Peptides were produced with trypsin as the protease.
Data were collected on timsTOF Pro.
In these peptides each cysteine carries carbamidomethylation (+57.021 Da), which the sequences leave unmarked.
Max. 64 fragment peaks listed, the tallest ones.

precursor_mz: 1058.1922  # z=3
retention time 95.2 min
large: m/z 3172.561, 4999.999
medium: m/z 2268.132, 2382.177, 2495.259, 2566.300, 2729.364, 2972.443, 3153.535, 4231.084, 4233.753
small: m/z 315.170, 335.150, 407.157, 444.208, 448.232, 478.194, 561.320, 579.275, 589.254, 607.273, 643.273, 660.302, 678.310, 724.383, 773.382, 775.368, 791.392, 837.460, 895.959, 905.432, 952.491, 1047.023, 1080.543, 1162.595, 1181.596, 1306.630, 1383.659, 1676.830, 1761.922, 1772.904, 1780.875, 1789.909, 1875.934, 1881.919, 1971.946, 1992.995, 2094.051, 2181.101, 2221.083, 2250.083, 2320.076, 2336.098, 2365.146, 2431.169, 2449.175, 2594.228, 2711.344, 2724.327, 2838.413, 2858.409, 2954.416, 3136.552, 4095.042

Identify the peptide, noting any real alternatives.
- TVNEYALNSSVLTHFLSDTQDLYLICR (confidence 0.99)

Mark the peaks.
- b3+, 315.17
- y2+, 335.15
- int NEY, 407.16
- b4+, 444.21
- y3+, 448.23
- int NEYA, 478.19
- y4+, 561.32
- a5+, 579.28
- b5-H2O+, 589.25
- b5+, 607.27
- b6-H2O+, 660.30
- b6+, 678.31
- y5+, 724.38
- b7-H2O+, 773.38
- b7+, 791.39
- y6+, 837.46
- b8+, 905.43
- y7+, 952.49
- b19++, 1047.02
- y8+, 1080.54
- y9+, 1181.60
- b23++, 1306.63
- y11+, 1383.66
- b15+, 1676.83
- a16+, 1761.92
- b16-NH3+, 1772.90
- y14+, 1780.88
- b16+, 1789.91
- y15+, 1881.92
- y17+, 2094.05
- y18+, 2181.10
- b20+, 2221.08
- y19+, 2268.13
- b21+, 2336.10
- y20-NH3+, 2365.15
- y20+, 2382.18
- b22-H2O+, 2431.17
- b22+, 2449.18
- y21+, 2495.26
- y22+, 2566.30
- b23-H2O+, 2594.23
- y23-H2O+, 2711.34
- y23+, 2729.36
- b25+, 2838.41
- y24+, 2858.41
- y25-H2O+, 2954.42
- y25+, 2972.44
- p+, 3172.56

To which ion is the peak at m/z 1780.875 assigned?
m/z: 1780.875 | Ion: y14+ | Description: the last 14 residues (HFLSDTQDLYLICR), charge 1+